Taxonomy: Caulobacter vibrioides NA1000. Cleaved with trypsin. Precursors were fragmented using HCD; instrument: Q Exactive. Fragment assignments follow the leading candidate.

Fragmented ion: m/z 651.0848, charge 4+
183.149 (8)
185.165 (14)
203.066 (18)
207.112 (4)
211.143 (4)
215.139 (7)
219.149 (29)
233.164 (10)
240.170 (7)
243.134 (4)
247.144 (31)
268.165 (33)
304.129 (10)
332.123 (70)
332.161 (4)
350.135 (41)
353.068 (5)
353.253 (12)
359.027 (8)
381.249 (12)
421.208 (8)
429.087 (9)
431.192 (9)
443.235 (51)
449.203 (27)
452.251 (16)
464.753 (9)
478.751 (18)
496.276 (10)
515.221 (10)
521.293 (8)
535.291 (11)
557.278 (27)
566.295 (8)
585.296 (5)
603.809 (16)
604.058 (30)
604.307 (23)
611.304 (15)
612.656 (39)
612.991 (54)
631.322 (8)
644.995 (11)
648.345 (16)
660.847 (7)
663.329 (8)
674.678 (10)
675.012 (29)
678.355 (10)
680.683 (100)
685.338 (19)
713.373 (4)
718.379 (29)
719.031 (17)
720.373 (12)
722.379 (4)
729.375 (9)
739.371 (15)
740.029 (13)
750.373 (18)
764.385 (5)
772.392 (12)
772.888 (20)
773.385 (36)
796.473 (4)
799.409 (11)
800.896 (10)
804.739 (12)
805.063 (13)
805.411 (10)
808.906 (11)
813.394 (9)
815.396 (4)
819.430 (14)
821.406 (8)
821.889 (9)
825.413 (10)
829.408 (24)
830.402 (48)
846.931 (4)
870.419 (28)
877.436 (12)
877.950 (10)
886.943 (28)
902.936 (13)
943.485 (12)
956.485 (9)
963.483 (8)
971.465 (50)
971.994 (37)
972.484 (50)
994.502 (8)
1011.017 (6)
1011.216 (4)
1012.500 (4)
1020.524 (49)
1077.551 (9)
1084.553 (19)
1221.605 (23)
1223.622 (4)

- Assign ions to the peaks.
  443.235 -> y4; 557.278 -> y5; 685.338 -> y6; 813.394 -> y7; 870.419 -> y8; 971.465 -> y9; 1084.553 -> y10; 1221.605 -> y11; 611.304 -> y11^2; 660.847 -> y12^2; 729.375 -> y13^2; 772.888 -> y14^2; 830.402 -> y15^2; 886.943 -> y16^2; 943.485 -> y17^2; 971.994 -> y18^2; 1020.524 -> y19^2; 680.683 -> y19^3; 718.379 -> y20^3; 203.066 -> b2; 350.135 -> b3; 449.203 -> b4; 720.373 -> b20^3; 821.406 -> y15-H2O^2; 821.889 -> y15-NH3^2; 963.483 -> y18-NH3^2; 332.123 -> b3-H2O; 431.192 -> b4-H2O; 421.208 -> a4; 183.149 -> int. LP-CO; 211.143 -> int. LP; 215.139 -> int. LT; 219.149 -> int. FV-CO; 247.144 -> int. FV; 268.165 -> int. LPG; 381.249 -> int. LPGL; 496.276 -> int. PGLID; 773.385 -> y14^2 isotope

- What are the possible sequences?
  DSFVLPGLIDSHVHLTGQQNPNGR, 99%